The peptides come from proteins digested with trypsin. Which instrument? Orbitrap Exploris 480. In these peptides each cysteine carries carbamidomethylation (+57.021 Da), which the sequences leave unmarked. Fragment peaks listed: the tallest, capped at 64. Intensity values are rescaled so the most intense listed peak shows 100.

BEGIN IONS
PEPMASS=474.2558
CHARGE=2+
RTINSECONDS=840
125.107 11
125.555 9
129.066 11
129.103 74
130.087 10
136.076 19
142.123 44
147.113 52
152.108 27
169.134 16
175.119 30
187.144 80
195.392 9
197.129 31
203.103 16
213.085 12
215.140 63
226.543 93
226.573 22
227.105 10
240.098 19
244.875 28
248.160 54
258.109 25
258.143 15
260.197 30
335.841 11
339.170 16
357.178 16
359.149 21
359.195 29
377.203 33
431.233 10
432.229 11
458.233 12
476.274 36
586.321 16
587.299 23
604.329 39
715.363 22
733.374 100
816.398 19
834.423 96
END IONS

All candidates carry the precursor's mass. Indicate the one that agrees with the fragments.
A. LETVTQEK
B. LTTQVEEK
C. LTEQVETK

C - LTEQVETK.

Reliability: 0.99
Peaks accounted for:
147.113  y1
248.160  y2
377.203  y3
476.274  y4
604.329  y5
733.374  y6
834.423  y7
215.140  b2
129.103  y1-H2O
130.087  y1-NH3
359.195  y3-H2O
586.321  y5-H2O
587.299  y5-NH3
715.363  y6-H2O
197.129  b2-H2O
187.144  a2
240.098  int(EQ-H2O)
258.109  int(EQ)
357.178  int(EQV)